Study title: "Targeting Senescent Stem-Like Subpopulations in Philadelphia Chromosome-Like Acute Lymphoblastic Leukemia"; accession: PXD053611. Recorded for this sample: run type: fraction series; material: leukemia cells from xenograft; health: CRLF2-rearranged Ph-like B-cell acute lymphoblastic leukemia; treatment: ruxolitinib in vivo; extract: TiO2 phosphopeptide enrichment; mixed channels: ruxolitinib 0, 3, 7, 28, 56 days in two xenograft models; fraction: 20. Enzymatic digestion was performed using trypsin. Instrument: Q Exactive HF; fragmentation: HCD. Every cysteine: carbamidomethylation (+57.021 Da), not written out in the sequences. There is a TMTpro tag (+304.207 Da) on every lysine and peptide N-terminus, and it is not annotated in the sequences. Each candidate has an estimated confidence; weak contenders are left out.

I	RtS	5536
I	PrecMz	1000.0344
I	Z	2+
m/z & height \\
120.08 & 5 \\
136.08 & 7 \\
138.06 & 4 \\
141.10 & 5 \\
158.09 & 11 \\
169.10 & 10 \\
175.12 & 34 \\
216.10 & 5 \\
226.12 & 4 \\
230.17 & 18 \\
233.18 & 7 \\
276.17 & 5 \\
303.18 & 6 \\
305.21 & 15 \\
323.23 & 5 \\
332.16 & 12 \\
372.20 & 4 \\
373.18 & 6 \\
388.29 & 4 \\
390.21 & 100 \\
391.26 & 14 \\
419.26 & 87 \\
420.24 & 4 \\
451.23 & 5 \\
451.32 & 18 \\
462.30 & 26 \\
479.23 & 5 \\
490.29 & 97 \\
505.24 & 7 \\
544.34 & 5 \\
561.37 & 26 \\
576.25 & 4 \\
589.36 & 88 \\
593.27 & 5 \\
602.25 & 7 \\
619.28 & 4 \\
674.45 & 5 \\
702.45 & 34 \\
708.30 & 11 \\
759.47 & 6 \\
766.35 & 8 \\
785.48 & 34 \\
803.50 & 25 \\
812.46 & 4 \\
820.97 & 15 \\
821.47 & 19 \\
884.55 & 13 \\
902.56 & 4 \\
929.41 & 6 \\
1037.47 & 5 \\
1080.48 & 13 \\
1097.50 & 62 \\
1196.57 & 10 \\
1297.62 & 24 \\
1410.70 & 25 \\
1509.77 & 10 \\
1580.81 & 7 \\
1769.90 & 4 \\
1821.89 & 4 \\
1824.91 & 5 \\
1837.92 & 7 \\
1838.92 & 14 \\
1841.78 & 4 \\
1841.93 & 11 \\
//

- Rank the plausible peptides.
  {"NAVITVPAYFNDSQR": "almost certain, 99%"}

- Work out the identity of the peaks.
  Imm-F 120.08; Imm-Y 136.08; internal PA-CO 141.10; y1-NH3 158.09; internal PA 169.10; y1 175.12; internal SQ 216.10; y2 303.18; cleaved tag 305.21; internal PAY 332.16; y3-H2O 372.20; y3-NH3 373.18; y3 390.21; a1 391.26; b1 419.26; a2 462.30; internal PAYF 479.23; b2 490.29; y4 505.24; a3 561.37; b3 589.36; internal PAYFN 593.27; y5-NH3 602.25; y5 619.28; a4 674.45; b4 702.45; internal PAYFND 708.30; y6 766.35; b5-H2O 785.48; b5 803.50; b6-H2O 884.55; b6 902.56; y7 929.41; y9-NH3 1080.48; y9 1097.50; y10 1196.57; y11 1297.62; y12 1410.70; y13 1509.77; y14 1580.81

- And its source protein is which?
  Heat shock 70 kDa protein 1-like (Hspa1l, P16627), residues 143 to 157; number of other genes with the same peptide: 7.

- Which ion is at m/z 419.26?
  The annotation at m/z 419.26 is b1, which stands for the first residue (N), charge 1+.